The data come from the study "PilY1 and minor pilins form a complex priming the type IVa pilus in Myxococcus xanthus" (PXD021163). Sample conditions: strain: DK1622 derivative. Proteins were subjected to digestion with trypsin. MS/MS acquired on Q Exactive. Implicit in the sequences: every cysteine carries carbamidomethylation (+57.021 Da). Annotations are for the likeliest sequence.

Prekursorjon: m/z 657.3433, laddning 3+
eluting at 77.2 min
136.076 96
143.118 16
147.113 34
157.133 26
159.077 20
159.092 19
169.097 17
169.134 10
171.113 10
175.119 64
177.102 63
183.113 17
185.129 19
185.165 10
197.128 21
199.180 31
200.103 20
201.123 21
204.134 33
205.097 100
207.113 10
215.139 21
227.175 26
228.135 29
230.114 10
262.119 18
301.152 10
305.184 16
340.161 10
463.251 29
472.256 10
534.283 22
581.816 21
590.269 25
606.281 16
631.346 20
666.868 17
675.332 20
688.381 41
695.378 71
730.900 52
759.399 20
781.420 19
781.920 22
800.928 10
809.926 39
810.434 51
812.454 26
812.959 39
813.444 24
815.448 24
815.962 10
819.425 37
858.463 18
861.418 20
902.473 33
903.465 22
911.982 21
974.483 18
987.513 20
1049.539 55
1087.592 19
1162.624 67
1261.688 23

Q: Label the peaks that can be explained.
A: 147.113 is y1, 204.134 is y2, 305.184 is y3, 463.251 is y5, 675.332 is y7, 902.473 is y9, 1049.539 is y10, 1162.624 is y11, 581.816 is y11++, 1261.688 is y12, 631.346 is y12++, 666.868 is y13++, 695.378 is y14++, 730.900 is y15++, 781.420 is y16++, 809.926 is y17++, 911.982 is y19++, 205.097 is b2, 800.928 is y17-H2O++, 903.465 is b10-H2O, 177.102 is a2, 143.118 is int(AV-CO), 159.077 is int(GT), 171.113 is int(AV), 200.103 is int(AGA), 228.135 is int(GAV), 230.114 is int(GTA), 262.119 is int(GFG), 301.152 is int(TAGA), 781.920 is y16++ iso1, 810.434 is y17++ iso1

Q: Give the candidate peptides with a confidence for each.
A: FGFGTAGAVLFARPDGTTGK - almost certain, 99%

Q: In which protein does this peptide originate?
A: Lipoprotein (MXAN_2866, Q1D8E6), residues 107 to 126.